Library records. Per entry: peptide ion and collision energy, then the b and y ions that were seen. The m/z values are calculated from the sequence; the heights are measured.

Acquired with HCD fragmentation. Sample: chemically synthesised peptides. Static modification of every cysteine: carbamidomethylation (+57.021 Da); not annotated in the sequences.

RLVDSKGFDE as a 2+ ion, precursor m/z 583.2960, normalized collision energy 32
Mz=148.060 i=10 assignment=y1, Mz=263.087 i=39 assignment=y2
Mz=270.192 i=3 assignment=b2, Mz=350.211 i=3 assignment=b6^2
Mz=369.261 i=12 assignment=b3, Mz=378.722 i=14 assignment=b7^2
Mz=410.156 i=7 assignment=y3, Mz=452.256 i=29 assignment=b8^2
Mz=467.177 i=4 assignment=y4, Mz=484.288 i=78 assignment=b4
Mz=509.769 i=100 assignment=b9^2, Mz=571.320 i=25 assignment=b5
Mz=595.272 i=6 assignment=y5, Mz=682.304 i=22 assignment=y6
Mz=699.415 i=50 assignment=b6, Mz=756.436 i=26 assignment=b7
Mz=797.331 i=3 assignment=y7, Mz=896.400 i=2 assignment=y8
Mz=903.505 i=12 assignment=b8, Mz=1009.484 i=2 assignment=y9
Mz=1018.532 i=3 assignment=b9

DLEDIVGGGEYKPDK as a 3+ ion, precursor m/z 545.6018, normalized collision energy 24
Mz=147.113 i=2 assignment=y1, Mz=229.118 i=32 assignment=b2
Mz=358.161 i=11 assignment=b3, Mz=359.193 i=5 assignment=y3
Mz=447.222 i=4 assignment=y8^2, Mz=473.188 i=8 assignment=b4
Mz=475.733 i=27 assignment=y9^2, Mz=525.267 i=36 assignment=y10^2
Mz=581.809 i=14 assignment=y11^2, Mz=586.272 i=3 assignment=b5
Mz=639.322 i=46 assignment=y12^2, Mz=650.351 i=2 assignment=y5
Mz=703.844 i=100 assignment=y13^2, Mz=836.415 i=1 assignment=y7
Mz=893.436 i=3 assignment=y8, Mz=950.458 i=15 assignment=y9
Mz=1049.526 i=5 assignment=y10

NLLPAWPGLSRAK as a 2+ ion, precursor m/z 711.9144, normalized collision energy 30
Mz=147.113 i=2 assignment=y1, Mz=228.134 i=36 assignment=b2
Mz=341.218 i=34 assignment=b3, Mz=457.764 i=5 assignment=y8^2
Mz=541.809 i=36 assignment=y10^2, Mz=598.351 i=14 assignment=y11^2
Mz=631.389 i=2 assignment=y6, Mz=695.388 i=2 assignment=b6
Mz=728.441 i=42 assignment=y7, Mz=914.521 i=7 assignment=y8
Mz=985.558 i=4 assignment=y9, Mz=1082.611 i=100 assignment=y10
Mz=1195.695 i=6 assignment=y11

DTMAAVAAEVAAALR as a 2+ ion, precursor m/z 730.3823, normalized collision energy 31
Mz=175.119 i=17 assignment=y1, Mz=217.082 i=9 assignment=b2
Mz=288.203 i=10 assignment=y2, Mz=348.122 i=18 assignment=b3
Mz=359.240 i=5 assignment=y3, Mz=419.159 i=22 assignment=b4
Mz=430.277 i=12 assignment=y4, Mz=490.197 i=34 assignment=b5
Mz=501.314 i=15 assignment=y5, Mz=589.265 i=11 assignment=b6
Mz=600.383 i=16 assignment=y6, Mz=660.302 i=3 assignment=b7
Mz=729.425 i=23 assignment=y7, Mz=731.339 i=3 assignment=b8
Mz=800.462 i=51 assignment=y8, Mz=871.500 i=100 assignment=y9
Mz=970.568 i=47 assignment=y10, Mz=1041.605 i=44 assignment=y11
Mz=1112.642 i=17 assignment=y12

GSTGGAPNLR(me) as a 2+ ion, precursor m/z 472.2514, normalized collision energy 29
Mz=145.061 i=3 assignment=b2, Mz=189.135 i=5 assignment=y1
Mz=292.679 i=4 assignment=y5^2, Mz=302.219 i=1 assignment=y2
Mz=349.701 i=2 assignment=y7^2, Mz=400.225 i=3 assignment=y8^2
Mz=416.262 i=3 assignment=y3, Mz=513.314 i=100 assignment=y4
Mz=584.352 i=21 assignment=y5, Mz=641.373 i=40 assignment=y6
Mz=698.394 i=68 assignment=y7, Mz=799.442 i=9 assignment=y8

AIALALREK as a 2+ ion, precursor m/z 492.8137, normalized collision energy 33
Mz=147.113 i=2 assignment=y1, Mz=185.128 i=45 assignment=b2
Mz=256.166 i=29 assignment=b3, Mz=308.692 i=3 assignment=y5^2
Mz=365.235 i=8 assignment=y6^2, Mz=369.250 i=3 assignment=b4
Mz=400.753 i=20 assignment=y7^2, Mz=432.257 i=5 assignment=y3
Mz=457.295 i=5 assignment=y8^2, Mz=545.341 i=15 assignment=y4
Mz=616.378 i=51 assignment=y5, Mz=729.462 i=38 assignment=y6
Mz=800.499 i=100 assignment=y7

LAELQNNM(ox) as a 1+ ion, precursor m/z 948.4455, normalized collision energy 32
Mz=166.053 i=19 assignment=y1, Mz=185.128 i=43 assignment=b2
Mz=280.096 i=36 assignment=y2, Mz=314.171 i=100 assignment=b3
Mz=394.139 i=43 assignment=y3, Mz=427.255 i=30 assignment=b4
Mz=522.198 i=20 assignment=y4, Mz=555.314 i=12 assignment=b5
Mz=635.282 i=14 assignment=y5, Mz=669.357 i=10 assignment=b6

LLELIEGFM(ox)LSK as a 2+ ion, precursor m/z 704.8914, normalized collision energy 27
Mz=147.113 i=5 assignment=y1, Mz=227.175 i=74 assignment=b2
Mz=234.145 i=10 assignment=y2, Mz=347.229 i=7 assignment=y3
Mz=356.218 i=85 assignment=b3, Mz=469.302 i=56 assignment=b4
Mz=470.744 i=4 assignment=y8^2, Mz=494.264 i=8 assignment=y4
Mz=527.286 i=2 assignment=y9^2, Mz=582.386 i=14 assignment=b5
Mz=591.807 i=4 assignment=y10^2, Mz=641.333 i=9 assignment=y5
Mz=648.349 i=2 assignment=y11^2, Mz=698.354 i=63 assignment=y6
Mz=711.429 i=6 assignment=b6, Mz=768.450 i=1 assignment=b7
Mz=827.397 i=100 assignment=y7, Mz=915.519 i=2 assignment=b8
Mz=940.481 i=72 assignment=y8, Mz=1053.565 i=42 assignment=y9
Mz=1062.554 i=3 assignment=b9, Mz=1175.638 i=1 assignment=b10
Mz=1182.608 i=55 assignment=y10, Mz=1295.692 i=4 assignment=y11

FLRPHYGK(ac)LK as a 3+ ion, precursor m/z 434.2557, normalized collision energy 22
Mz=147.113 i=12 assignment=y1, Mz=209.134 i=2 assignment=b3^2
Mz=260.197 i=5 assignment=y2, Mz=261.160 i=7 assignment=b2
Mz=325.697 i=31 assignment=y5^2, Mz=326.190 i=88 assignment=b5^2
Mz=394.227 i=10 assignment=y6^2, Mz=407.722 i=30 assignment=b6^2
Mz=417.261 i=8 assignment=b3, Mz=430.302 i=6 assignment=y3
Mz=436.232 i=5 assignment=b7^2, Mz=442.753 i=11 assignment=y7^2
Mz=487.324 i=77 assignment=y4, Mz=514.314 i=4 assignment=b4
Mz=520.804 i=81 assignment=y8^2, Mz=521.285 i=77 assignment=b8^2
Mz=577.346 i=100 assignment=y9^2, Mz=650.387 i=82 assignment=y5
Mz=651.373 i=77 assignment=b5, Mz=884.499 i=1 assignment=y7
Mz=1041.563 i=3 assignment=b8

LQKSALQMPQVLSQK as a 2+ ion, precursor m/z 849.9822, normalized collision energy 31
Mz=147.113 i=15 assignment=y1, Mz=242.150 i=44 assignment=b2
Mz=275.171 i=7 assignment=y2, Mz=362.203 i=37 assignment=y3
Mz=457.277 i=19 assignment=b4, Mz=475.287 i=30 assignment=y4
Mz=528.314 i=22 assignment=b5, Mz=574.356 i=11 assignment=y5
Mz=641.398 i=11 assignment=b6, Mz=729.411 i=56 assignment=y13^2
Mz=769.457 i=11 assignment=b7, Mz=793.440 i=7 assignment=y14^2
Mz=799.467 i=100 assignment=y7, Mz=900.497 i=19 assignment=b8
Mz=930.508 i=48 assignment=y8, Mz=1058.566 i=33 assignment=y9
Mz=1171.650 i=26 assignment=y10, Mz=1242.688 i=30 assignment=y11
Mz=1329.719 i=48 assignment=y12, Mz=1457.814 i=22 assignment=y13

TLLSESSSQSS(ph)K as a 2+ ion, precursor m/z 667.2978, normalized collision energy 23
Mz=147.113 i=5 assignment=y1, Mz=215.139 i=95 assignment=b2
Mz=314.111 i=3 assignment=y2, Mz=328.223 i=33 assignment=b3
Mz=401.143 i=6 assignment=y3, Mz=415.255 i=11 assignment=b4
Mz=544.298 i=8 assignment=b5, Mz=560.232 i=47 assignment=y10^2
Mz=616.234 i=10 assignment=y5, Mz=616.774 i=6 assignment=y11^2
Mz=631.330 i=3 assignment=b6, Mz=703.266 i=15 assignment=y6
Mz=790.298 i=39 assignment=y7, Mz=919.340 i=23 assignment=y8
Mz=1006.372 i=100 assignment=y9, Mz=1119.457 i=95 assignment=y10

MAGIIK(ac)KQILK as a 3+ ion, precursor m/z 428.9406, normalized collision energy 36
Mz=147.113 i=100 assignment=y1, Mz=187.144 i=14 assignment=y3^2
Mz=203.085 i=32 assignment=b2, Mz=260.106 i=9 assignment=b3
Mz=260.197 i=52 assignment=y2, Mz=373.281 i=19 assignment=y3
Mz=400.274 i=26 assignment=y6^2, Mz=456.816 i=23 assignment=y7^2
Mz=501.340 i=30 assignment=y4, Mz=541.868 i=17 assignment=y9^2
Mz=577.387 i=6 assignment=y10^2, Mz=629.434 i=68 assignment=y5
Mz=799.540 i=79 assignment=y6, Mz=912.624 i=50 assignment=y7

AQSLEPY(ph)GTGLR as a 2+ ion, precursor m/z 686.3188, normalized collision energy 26
Mz=175.119 i=2 assignment=y1, Mz=200.103 i=25 assignment=b2
Mz=287.135 i=14 assignment=b3, Mz=345.224 i=2 assignment=y3
Mz=400.219 i=5 assignment=b4, Mz=422.192 i=18 assignment=y7^2
Mz=486.713 i=3 assignment=y8^2, Mz=503.294 i=2 assignment=y5
Mz=529.262 i=10 assignment=b5, Mz=543.255 i=1 assignment=y9^2
Mz=586.771 i=3 assignment=y10^2, Mz=650.800 i=1 assignment=y11^2
Mz=746.323 i=1 assignment=y6, Mz=843.376 i=100 assignment=y7
Mz=972.419 i=15 assignment=y8, Mz=1085.503 i=12 assignment=y9
Mz=1172.535 i=36 assignment=y10

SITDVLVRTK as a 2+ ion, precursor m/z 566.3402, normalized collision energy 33
Mz=147.113 i=5 assignment=y1, Mz=201.123 i=45 assignment=b2
Mz=248.160 i=4 assignment=y2, Mz=302.171 i=8 assignment=b3
Mz=308.711 i=1 assignment=y5^2, Mz=358.245 i=6 assignment=y6^2
Mz=404.262 i=15 assignment=y3, Mz=415.758 i=3 assignment=y7^2
Mz=417.198 i=13 assignment=b4, Mz=466.282 i=31 assignment=y8^2
Mz=503.330 i=29 assignment=y4, Mz=516.266 i=4 assignment=b5
Mz=522.824 i=3 assignment=y9^2, Mz=616.414 i=54 assignment=y5
Mz=715.482 i=39 assignment=y6, Mz=830.509 i=38 assignment=y7
Mz=884.520 i=2 assignment=b8, Mz=931.557 i=100 assignment=y8
Mz=985.568 i=1 assignment=b9